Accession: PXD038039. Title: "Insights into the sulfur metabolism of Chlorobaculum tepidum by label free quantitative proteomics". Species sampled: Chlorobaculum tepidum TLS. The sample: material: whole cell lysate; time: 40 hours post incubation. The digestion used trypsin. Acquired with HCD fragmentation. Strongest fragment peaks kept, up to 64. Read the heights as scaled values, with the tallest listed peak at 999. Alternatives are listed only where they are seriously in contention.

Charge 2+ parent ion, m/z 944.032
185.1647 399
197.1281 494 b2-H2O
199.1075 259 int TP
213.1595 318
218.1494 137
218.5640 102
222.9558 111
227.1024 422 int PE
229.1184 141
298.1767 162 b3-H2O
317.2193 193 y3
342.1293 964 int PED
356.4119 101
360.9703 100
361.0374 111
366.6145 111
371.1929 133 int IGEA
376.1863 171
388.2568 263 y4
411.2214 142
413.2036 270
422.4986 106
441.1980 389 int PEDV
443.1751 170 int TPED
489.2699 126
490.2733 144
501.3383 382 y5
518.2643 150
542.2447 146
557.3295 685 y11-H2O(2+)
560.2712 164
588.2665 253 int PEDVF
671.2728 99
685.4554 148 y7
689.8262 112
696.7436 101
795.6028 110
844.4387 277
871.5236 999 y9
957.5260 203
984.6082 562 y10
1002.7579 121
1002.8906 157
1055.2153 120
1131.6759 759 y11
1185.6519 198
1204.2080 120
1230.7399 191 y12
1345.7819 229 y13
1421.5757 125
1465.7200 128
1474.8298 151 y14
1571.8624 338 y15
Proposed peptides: {"ITTPEDVFIGEAILAGLK": "good, 90%"}
Formula: C87H143N19O27 | Explained intensity: 62% | From protein: 2-C-methyl-D-erythritol 4-phosphate cytidylyltransferase (ispD, Q8KCU3) | Position in protein: 223-240 | Neutral mass: 1886.049 Da | Residues the ladder does not order: I1-T3, G10-E11, A12-I13, G16-K18